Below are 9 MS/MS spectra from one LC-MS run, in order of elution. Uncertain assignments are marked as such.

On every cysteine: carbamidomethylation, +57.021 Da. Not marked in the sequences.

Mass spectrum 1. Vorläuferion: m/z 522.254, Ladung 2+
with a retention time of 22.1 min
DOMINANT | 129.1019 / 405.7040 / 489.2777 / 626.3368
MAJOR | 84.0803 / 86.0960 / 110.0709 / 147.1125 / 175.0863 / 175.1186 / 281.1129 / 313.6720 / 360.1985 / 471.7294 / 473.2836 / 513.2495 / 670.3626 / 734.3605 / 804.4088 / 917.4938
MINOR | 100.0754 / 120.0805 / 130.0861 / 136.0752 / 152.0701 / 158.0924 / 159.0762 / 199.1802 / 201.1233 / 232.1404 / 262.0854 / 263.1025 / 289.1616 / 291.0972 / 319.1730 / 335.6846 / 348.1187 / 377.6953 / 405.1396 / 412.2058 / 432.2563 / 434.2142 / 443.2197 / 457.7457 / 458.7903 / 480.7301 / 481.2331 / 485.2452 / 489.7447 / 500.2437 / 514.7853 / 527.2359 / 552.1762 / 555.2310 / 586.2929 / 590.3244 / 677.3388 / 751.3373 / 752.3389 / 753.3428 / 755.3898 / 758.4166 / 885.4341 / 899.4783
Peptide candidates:
#1 TGGW[Oxidation]HGLSGR: 75%
#2 anything else: 25%
Ion assignments: 86.10 = imm(L/I), 110.07 = imm(H), 158.09 = y1-17, 159.08 = b2, 175.12 = y1, 232.14 = y2, 313.67 = y6(2+), 319.17 = y3, 405.70 = y7-18(2+), 432.26 = y4, 434.21 = y8-18(2+), 443.22 = y8(2+), 471.73 = y9(2+), 489.28 = y5, 513.25 = precursor-18(2+), 527.24 = a5, 555.23 = b5, 626.34 = y6, 885.43 = y8

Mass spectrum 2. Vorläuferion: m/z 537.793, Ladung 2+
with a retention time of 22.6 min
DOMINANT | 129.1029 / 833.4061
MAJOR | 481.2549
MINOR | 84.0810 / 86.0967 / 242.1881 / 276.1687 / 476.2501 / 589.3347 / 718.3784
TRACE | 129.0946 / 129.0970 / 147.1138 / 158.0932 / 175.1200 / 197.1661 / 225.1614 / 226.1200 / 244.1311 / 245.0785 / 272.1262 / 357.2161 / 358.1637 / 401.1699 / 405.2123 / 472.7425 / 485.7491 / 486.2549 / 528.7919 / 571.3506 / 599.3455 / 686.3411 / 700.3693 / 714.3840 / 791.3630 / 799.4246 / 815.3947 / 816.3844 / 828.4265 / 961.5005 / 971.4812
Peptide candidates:
#1 KLLEGEE[Methyl]SR: 30%
#2 anything else: 70%
Ion assignments: 84.08 = imm(K-17), 86.10 = imm(L/I), 158.09 = y1-17, 175.12 = y1, 225.16 = b2-17, 242.19 = b2, 405.21 = y3, 528.79 = precursor-18(2+), 815.39 = y7-18, 816.38 = y7-17, 833.41 = y7

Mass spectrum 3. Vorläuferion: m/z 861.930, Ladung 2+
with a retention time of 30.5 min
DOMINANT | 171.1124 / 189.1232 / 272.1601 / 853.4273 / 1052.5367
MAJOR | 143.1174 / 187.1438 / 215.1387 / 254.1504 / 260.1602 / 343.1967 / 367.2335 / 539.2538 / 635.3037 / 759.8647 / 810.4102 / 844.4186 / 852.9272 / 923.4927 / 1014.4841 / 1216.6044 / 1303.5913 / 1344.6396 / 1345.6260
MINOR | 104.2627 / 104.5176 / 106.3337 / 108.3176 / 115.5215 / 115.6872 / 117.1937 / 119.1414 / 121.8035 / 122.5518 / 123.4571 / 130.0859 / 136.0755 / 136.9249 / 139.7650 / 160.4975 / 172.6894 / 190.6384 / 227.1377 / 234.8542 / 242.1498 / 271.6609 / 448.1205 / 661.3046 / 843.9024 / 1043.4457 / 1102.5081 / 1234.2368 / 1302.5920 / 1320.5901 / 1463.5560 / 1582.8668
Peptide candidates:
#1 GITINSSHIEYETEK as its M+2 isotope: 40%
#2 anything else: 60%
Ion assignments: 130.09 = y1-17, 136.08 = imm(Y), 143.12 = a2, 171.11 = b2, 254.15 = b3-18, 272.16 = b3, 367.23 = b4-18, 810.41 = b8, 923.49 = b9, 1052.54 = b10, 1344.64 = b12

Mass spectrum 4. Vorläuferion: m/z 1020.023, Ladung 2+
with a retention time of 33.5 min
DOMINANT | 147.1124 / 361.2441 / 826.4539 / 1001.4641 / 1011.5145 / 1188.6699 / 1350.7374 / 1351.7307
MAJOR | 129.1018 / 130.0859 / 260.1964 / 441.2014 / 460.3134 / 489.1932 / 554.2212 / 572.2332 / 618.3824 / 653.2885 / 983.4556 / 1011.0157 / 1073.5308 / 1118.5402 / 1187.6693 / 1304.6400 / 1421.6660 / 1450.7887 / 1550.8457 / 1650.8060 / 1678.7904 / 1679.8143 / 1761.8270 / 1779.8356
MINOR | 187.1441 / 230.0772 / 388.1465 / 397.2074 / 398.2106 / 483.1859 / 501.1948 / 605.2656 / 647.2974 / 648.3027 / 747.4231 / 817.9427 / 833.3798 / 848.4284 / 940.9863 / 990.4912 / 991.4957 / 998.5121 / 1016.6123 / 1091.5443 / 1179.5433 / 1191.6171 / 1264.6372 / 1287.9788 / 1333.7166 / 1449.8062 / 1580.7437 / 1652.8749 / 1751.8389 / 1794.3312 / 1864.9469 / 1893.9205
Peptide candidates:
#1 GTNN[Deamidated]TTVYGNRIEGTVTIK: 70%
#2 GTN[Deamidated]NTTVYGNRIEGTVTIK: 30%
Ion assignments for the leading candidate: 129.10 = y1-18, 130.09 = y1-17, 147.11 = y1, 230.08 = int. NN[Deamidated], 260.20 = y2, 361.24 = y3, 388.15 = b4, 460.31 = y4, 489.19 = b5, 572.23 = b6-18, 618.38 = y6, 747.42 = y7, 817.94 = y15-17(2+), 826.45 = y15(2+), 940.99 = y17(2+), 1011.02 = precursor-18(2+), 1011.51 = precursor-17(2+), 1016.61 = y9, 1179.54 = b11, 1187.67 = y11, 1188.67 = y11 M+1, 1333.72 = y12-17, 1350.74 = y12, 1351.73 = y12 M+1, 1421.67 = b13, 1449.81 = y13, 1550.85 = y14, 1650.81 = a16, 1678.79 = b16, 1761.83 = b17-18, 1779.84 = b17

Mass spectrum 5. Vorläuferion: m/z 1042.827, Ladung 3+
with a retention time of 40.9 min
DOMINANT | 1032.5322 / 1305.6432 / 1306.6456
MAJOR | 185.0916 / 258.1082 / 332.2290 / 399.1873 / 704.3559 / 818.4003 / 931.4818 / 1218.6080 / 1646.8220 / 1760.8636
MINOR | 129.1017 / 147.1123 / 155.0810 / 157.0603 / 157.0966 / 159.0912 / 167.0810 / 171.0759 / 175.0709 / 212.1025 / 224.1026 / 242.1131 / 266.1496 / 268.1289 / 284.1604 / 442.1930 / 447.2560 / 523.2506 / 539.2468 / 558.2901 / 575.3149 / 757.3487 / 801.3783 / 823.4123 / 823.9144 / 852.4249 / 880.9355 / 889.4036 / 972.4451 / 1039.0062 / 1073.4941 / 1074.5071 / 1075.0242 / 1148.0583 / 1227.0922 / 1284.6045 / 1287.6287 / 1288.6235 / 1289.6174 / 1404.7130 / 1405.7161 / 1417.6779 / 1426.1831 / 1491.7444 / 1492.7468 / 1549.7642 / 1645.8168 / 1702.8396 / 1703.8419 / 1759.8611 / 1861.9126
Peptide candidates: no confident match

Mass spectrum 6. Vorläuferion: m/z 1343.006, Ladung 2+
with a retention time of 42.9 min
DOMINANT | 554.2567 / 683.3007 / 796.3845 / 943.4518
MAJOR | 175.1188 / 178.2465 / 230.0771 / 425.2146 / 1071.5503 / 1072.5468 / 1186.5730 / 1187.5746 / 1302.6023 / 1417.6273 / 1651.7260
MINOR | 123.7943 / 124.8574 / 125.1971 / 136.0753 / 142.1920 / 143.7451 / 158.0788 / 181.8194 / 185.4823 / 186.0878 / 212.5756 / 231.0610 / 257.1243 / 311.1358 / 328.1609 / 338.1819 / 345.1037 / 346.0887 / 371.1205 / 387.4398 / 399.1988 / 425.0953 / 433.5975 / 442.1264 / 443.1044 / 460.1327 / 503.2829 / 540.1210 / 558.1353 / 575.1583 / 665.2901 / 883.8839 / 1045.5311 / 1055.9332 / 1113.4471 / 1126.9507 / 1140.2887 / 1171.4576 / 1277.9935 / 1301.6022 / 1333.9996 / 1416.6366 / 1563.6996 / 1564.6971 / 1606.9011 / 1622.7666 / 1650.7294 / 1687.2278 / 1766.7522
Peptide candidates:
#1 DNDDDNDDDSFDDDKFIEESYR as its M+1 isotope: 98%
Calculated mass: 2682.9954 Da
Order taken from the database: D1-N2, N6-D9
Ion assignments: 136.08 = imm(Y), 175.12 = y1, 230.08 = b2, 231.06 = int. DD, 338.18 = y2, 345.10 = b3, 346.09 = int. DDD, 425.21 = y3, 443.10 = b4-17, 460.13 = b4, 554.26 = y4, 558.14 = b5-17, 575.16 = b5, 665.29 = y5-18, 683.30 = y5, 796.38 = y6, 943.45 = y7, 1071.55 = y8, 1072.55 = y8 M+1, 1186.57 = y9, 1187.57 = y9 M+1, 1301.60 = y10, 1302.60 = y10 M+1, 1334.00 = precursor-17(2+), 1416.64 = y11, 1563.70 = y12, 1564.70 = y12 M+1, 1650.73 = y13, 1651.73 = y13 M+1

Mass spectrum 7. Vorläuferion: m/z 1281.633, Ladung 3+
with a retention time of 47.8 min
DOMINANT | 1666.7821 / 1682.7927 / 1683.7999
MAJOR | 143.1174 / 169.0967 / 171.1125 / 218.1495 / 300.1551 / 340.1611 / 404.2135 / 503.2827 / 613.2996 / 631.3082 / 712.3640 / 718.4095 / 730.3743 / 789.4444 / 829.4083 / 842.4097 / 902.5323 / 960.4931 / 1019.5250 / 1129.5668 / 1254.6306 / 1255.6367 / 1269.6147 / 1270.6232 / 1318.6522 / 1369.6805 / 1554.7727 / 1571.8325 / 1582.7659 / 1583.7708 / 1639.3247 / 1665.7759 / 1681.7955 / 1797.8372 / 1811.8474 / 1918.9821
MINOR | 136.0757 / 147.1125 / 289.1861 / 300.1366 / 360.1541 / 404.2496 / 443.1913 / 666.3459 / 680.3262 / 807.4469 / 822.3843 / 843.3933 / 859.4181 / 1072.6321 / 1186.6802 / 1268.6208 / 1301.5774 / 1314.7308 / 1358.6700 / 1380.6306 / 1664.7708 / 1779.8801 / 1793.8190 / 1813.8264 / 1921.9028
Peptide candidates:
#1 YTPAMPDGRPSGAPLAPGAN[Deamidated]PSYGAEQNGLLASLNSVAK as its M+2 isotope: 85%
#2 YTPAMPDGRPSGAPLAPGANPSYGAEQNGLLASLNSVAK as its M+3 isotope: 5%
Calculated mass: 3839.8789 Da
Order taken from the database: Y1-M5, P6-A16, P17-N20, P21-Y23, G24-E26, G29-L30, S33-N35, S36-V37
Ion assignments for the leading candidate: 136.08 = imm(Y), 147.11 = y1, 218.15 = y2, 300.14 = int. PAM, 404.25 = y4, 718.41 = y7, 789.44 = y8, 902.53 = y9, 1072.63 = y11, 1186.68 = y12, 1314.73 = y13, 1369.68 = y29-17(2+), 1380.63 = b14-18, 1554.77 = a16, 1571.83 = y16, 1582.77 = b16, 1583.77 = b16 M+1, 1639.32 = y34(2+), 1779.88 = y37-18(2+), 1918.98 = y19

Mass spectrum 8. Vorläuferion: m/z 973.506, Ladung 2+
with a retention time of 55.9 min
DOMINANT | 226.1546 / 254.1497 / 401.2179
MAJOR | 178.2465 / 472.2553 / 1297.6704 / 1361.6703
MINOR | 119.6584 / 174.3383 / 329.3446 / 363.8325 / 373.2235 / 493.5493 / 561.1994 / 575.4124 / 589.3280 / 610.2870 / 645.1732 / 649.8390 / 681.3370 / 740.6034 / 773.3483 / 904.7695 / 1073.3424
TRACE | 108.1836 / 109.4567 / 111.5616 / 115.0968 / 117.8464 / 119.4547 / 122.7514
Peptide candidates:
#1 [Delta:H(2)C(2)]-NIFAIPNSDM[Oxidation]IVNTNLK: 35%
#2 anything else: 65%
Ion assignments: 226.15 = a2, 254.15 = b2, 373.22 = a3, 401.22 = b3, 472.26 = b4, 561.20 = int. PNSDM[Oxidation], 589.33 = y5, 681.34 = y12(2+), 1297.67 = y12-64, 1361.67 = y12

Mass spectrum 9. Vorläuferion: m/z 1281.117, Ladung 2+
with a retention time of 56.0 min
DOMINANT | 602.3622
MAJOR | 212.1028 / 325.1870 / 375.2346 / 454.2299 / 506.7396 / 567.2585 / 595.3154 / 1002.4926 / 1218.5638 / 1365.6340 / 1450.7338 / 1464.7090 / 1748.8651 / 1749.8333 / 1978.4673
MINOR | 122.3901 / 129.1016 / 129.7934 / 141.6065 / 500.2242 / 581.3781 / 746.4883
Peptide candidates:
#1 EMPNIEVGNLVFTDNNGN[Deamidated]NILSR: 65%
#2 EMPNIEVGNLVFTDNN[Deamidated]GNNILSR: 20%
#3 EMPNIEVGNLVFTDN[Deamidated]NGNNILSR: 5%
Ion assignments for the leading candidate: 212.10 = int. PN, 325.19 = int. PNI, 375.23 = y3, 454.23 = int. PNIE, 567.26 = b5-18, 602.36 = y5, 1002.49 = y9, 1218.56 = y11, 1365.63 = y12, 1464.71 = y13, 1748.87 = y16

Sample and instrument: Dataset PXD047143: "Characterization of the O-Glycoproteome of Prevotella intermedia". The sample material stems from Prevotella intermedia ATCC 25611 = DSM 20706. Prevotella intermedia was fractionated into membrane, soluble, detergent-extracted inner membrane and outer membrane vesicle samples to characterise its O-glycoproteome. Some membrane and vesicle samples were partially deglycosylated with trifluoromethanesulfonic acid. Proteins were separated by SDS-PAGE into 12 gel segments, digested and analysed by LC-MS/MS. Sample details: strain: ATCC 25611. Digestion was done with trypsin. Measured on Orbitrap Fusion Lumos.